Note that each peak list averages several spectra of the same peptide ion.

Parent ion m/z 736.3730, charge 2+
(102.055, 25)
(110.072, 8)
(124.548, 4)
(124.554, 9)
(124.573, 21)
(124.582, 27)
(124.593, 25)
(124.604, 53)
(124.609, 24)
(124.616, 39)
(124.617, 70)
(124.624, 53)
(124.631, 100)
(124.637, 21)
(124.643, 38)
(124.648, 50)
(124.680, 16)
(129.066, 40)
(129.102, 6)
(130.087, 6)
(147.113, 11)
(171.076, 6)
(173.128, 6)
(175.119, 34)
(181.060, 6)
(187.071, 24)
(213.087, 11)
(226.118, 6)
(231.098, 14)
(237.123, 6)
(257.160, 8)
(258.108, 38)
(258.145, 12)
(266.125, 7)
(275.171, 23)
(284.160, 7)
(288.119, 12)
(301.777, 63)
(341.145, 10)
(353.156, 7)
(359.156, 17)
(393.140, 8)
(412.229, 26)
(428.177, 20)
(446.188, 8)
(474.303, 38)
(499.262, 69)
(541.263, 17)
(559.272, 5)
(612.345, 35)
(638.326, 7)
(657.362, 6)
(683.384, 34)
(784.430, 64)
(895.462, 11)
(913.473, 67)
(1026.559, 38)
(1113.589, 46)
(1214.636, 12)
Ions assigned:
102.055,imm E
110.072,imm H
129.066,b2
129.102,y1-H2O
130.087,y1-NH3
147.113,y1
187.071,GE internal
213.087,ET-H2O internal
231.098,ET internal
257.160,y2-H2O
258.108,b3
258.145,y2-NH3
266.125,HQ internal
275.171,y2
288.119,GET internal
341.145,b4-H2O
353.156,SHQ internal
359.156,b4
412.229,y3
428.177,b5-H2O
446.188,b5
499.262,y4
541.263,b6-H2O
559.272,b6
612.345,y5
683.384,y6
784.430,y7
895.462,y8-H2O
913.473,y8
1026.559,y9
1113.589,y10
1214.636,y11
Plausible peptides:
  AGETSLETAISHQK [99%]
PTMs: none
Formula: C61H102N18O24
Calculated mass: 1470.7314 Da
Source protein: Multifunctional conjugation protein TraI (traI, P14565)
Protein positions: 844-857
Residues whose order the peaks leave open: A1-G2

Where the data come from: Source species: Escherichia coli. Fragmented using HCD.